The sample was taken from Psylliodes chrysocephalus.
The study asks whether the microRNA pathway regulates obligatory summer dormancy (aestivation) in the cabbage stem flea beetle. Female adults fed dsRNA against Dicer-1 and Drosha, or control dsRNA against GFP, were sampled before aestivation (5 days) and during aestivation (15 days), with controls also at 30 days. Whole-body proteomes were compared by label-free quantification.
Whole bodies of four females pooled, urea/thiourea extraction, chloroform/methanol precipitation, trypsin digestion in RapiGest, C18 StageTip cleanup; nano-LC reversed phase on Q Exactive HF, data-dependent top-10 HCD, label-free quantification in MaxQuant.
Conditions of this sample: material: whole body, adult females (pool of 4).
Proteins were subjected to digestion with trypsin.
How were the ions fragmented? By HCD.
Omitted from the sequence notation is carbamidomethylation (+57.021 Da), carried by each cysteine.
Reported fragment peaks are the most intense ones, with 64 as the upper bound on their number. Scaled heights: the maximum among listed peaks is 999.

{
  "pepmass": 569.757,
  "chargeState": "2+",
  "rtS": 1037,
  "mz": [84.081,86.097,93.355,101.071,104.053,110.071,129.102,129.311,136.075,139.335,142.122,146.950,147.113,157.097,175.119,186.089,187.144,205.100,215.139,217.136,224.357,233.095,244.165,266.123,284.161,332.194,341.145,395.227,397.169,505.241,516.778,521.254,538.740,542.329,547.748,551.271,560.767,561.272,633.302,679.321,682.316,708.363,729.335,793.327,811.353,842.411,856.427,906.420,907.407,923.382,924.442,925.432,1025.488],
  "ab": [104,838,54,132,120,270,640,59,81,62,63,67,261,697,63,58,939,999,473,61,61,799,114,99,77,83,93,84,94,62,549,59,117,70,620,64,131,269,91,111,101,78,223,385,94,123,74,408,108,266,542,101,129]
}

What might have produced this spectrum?
TMICQNM[Oxidation]PK, confident, 99%

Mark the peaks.
84.081: immonium K-17 | 86.097: immonium L/I | 101.071: immonium Q | 104.053: immonium M | 129.102: y1-18 | 147.113: y1 | 205.100: a2 | 233.095: b2 | 244.165: y2 | 397.169: y6^2+ | 505.241: y4 | 633.302: y5 | 729.335: y6-64 | 793.327: y6 | 906.420: y7
Likely interfering peptide: ITSENAQTFK, 2+, precursor 569.79. Ions: 215.139: b2 | 395.227: y3 | 708.363: y6 | 924.442: y8 | 1025.488: y9